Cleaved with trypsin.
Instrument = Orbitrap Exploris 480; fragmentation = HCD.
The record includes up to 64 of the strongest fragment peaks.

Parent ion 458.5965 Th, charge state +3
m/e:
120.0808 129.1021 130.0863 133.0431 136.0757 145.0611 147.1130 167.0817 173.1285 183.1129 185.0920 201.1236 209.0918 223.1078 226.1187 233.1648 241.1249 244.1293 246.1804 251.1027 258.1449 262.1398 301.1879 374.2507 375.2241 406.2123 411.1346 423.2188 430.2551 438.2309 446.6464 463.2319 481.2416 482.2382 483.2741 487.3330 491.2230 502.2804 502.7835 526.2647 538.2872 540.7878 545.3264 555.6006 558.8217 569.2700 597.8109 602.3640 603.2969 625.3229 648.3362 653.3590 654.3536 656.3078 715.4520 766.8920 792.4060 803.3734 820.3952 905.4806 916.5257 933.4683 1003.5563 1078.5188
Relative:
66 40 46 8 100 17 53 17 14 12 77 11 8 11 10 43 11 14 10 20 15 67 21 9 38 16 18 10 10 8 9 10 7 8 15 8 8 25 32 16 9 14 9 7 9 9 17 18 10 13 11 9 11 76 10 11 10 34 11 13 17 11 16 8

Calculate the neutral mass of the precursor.
Mass (neutral) 1372.768 Da, computed as (m/z − 1.00728) × 3.

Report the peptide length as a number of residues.
It has 14 residues.

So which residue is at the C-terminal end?
Lysine, symbol K.

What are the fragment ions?
mz,ion
147.1130,y1 +K
374.2507,y3 +AR
487.3330,y4 +L
602.3640,y5 +D
715.4520,y6 +L
430.2551,y8²⁺ +GS
916.5257,y9 +G
1003.5563,y10 +S
502.2804,y10²⁺
558.8217,y11²⁺ +I
145.0611,b2 +SG
258.1449,b3 +I
129.1021,y1-H2O
130.0863,y1-NH3

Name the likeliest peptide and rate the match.
SGIISGGSLDLARK, 99%

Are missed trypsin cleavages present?
1 skipped, after R13.